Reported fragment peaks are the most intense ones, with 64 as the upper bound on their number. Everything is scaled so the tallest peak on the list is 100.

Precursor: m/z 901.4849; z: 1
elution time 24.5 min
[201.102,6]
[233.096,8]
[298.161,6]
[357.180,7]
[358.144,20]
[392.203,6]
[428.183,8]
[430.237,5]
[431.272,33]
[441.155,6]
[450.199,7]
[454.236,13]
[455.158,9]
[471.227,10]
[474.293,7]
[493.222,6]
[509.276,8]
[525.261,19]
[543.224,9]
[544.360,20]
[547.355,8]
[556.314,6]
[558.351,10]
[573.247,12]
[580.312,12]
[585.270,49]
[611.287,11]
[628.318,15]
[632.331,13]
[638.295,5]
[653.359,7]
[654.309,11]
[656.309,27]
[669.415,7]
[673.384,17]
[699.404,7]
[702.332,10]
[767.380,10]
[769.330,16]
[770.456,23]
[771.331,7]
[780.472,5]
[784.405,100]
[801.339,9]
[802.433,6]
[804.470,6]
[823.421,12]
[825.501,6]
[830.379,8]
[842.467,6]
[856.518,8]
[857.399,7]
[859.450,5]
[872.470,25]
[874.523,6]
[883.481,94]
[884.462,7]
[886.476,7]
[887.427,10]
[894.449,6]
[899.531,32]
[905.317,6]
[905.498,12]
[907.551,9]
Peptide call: MPEINAKV
Probability correct: 0.99
Next best: nothing close
Modifications: none | Theoretical neutral mass: 900.4739 Da | Mass error: +4.1 ppm | Cleavages seen: 7 of 7 | Observed mass: 900.478 Da
Annotation: 201.10 is a2 | 357.18 is internal EIN | 358.14 is b3 | 431.27 is y4 | 454.24 is internal PEIN | 471.23 is b4 | 525.26 is internal PEINA | 585.27 is b5 | 628.32 is a6 | 638.30 is b6-18 | 653.36 is internal PEINAK | 656.31 is b6 | 673.38 is y6 | 767.38 is b7-17 | 770.46 is y7 | 784.41 is b7 | 883.48 is p-18 | 884.46 is p-17

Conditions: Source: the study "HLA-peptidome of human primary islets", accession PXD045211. The sample comes from Homo sapiens. Sample details: material: pancreatic islets; clinical group: non-diabetic donor; treatment: none (untreated); extract: HLA class I-bound peptides (W6/32 immunoprecipitation). Prep note: protease digestion skipped. Acquired on timsTOF SCP.